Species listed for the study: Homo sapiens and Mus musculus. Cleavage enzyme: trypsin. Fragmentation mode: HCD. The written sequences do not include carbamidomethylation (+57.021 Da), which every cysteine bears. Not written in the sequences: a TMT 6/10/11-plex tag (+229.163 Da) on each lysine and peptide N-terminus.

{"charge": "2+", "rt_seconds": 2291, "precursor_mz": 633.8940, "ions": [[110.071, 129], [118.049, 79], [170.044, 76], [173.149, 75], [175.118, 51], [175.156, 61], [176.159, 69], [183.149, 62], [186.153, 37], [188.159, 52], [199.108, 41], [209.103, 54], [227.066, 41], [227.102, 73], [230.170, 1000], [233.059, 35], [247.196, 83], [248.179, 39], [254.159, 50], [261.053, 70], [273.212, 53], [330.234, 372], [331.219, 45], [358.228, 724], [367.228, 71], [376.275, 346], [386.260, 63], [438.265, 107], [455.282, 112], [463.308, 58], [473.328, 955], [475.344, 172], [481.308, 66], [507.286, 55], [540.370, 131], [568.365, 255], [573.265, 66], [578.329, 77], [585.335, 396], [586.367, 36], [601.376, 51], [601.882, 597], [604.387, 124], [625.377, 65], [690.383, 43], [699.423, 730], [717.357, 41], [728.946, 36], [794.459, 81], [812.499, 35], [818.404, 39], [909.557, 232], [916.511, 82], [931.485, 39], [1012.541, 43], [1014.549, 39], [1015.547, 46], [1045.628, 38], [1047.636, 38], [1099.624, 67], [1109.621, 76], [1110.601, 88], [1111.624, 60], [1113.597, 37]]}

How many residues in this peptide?
Its length is 7 residues.

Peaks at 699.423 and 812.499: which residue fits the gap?
Gap of 113.076 observed, consistent with residue mass 113.084 for leucine or isoleucine (L/I).

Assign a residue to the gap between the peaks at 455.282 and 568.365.
The residue matching the gap of 113.083 is leucine or isoleucine (L/I), residue mass 113.084.

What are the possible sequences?
QPIPEPK
Match probability: 0.90

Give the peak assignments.
int PE-CO = 199.11; int PE = 227.10; intact tag = 230.17; a1+ = 330.23; b1+ = 358.23; y1+ = 376.28; b2+ = 455.28; y2+ = 473.33; a3+ = 540.37; b3+ = 568.37; parent-NH3++ = 625.38; y4+ = 699.42; b5+ = 794.46; y5+ = 812.50; y6+ = 909.56

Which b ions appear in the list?
b1, b2, b3 and b5.

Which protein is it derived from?
Midasin (MDN1, Q9NU22, Homo sapiens), residues 1025 to 1031 (shared; other genes: 1).

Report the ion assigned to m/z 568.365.
The ion b3+ gives the peak at m/z 568.365; it corresponds to the first 3 residues (QPI), charge 1+.

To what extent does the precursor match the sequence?
Theory gives m/z 633.8947; the error is then -1.2 ppm.